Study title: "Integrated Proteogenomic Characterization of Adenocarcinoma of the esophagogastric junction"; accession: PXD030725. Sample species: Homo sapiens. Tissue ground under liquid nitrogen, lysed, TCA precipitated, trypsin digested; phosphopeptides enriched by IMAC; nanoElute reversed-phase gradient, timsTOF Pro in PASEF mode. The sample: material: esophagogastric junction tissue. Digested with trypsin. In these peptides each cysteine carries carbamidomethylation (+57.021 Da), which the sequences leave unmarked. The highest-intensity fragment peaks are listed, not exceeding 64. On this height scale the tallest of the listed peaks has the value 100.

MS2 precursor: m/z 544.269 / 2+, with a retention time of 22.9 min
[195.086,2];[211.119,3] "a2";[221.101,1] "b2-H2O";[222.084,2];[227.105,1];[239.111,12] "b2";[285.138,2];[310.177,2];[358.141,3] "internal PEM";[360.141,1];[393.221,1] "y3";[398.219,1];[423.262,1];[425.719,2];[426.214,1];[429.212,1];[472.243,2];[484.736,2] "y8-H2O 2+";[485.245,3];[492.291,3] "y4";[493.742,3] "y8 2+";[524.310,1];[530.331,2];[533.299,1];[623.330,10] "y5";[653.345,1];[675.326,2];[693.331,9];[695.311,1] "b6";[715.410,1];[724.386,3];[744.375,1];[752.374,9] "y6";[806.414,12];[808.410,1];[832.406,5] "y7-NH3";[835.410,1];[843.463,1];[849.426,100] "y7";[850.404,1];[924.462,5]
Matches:
#1 THPEMVFAR, high, 99%
Chemical formula: C48H74N14O13S | Theoretical neutral mass: 1086.5280 Da | From protein: Potassium-transporting ATPase alpha chain 1 (ATP4A, P20648) | Residues: 695-703 | Organism: Homo sapiens | Order not fixed by the main ion series: F7-R9